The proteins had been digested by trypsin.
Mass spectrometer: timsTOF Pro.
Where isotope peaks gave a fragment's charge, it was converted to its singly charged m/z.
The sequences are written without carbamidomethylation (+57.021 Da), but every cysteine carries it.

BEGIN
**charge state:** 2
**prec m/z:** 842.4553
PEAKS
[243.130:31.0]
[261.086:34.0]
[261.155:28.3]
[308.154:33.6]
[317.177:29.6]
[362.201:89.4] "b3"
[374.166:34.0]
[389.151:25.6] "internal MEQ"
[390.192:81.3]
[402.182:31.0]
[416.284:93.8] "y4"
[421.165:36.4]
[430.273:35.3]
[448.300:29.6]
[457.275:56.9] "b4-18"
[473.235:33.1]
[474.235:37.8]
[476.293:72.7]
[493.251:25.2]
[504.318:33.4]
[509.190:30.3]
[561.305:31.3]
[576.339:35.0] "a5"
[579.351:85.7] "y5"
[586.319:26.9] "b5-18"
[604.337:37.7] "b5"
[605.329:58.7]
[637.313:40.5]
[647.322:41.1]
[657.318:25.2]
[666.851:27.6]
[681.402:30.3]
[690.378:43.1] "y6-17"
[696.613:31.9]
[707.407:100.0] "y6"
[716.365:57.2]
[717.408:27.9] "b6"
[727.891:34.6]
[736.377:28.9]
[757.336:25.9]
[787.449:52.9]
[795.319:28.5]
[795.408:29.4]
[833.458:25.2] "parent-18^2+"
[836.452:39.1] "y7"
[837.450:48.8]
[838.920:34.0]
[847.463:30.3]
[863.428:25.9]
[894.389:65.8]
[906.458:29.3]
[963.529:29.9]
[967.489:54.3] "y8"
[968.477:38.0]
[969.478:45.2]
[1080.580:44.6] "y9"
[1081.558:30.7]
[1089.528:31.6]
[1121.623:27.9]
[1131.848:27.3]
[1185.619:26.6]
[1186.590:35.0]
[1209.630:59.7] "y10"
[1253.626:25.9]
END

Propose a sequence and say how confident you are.
TLFLELMEQYVVAK, very high, 99%

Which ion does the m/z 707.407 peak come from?
m/z 707.407 is y6: the last 6 residues (QYVVAK), charge 1+.

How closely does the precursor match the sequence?
The mass error is +0.4 ppm, as the calculated m/z is 842.4549.

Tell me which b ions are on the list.
b3, b5 and b6.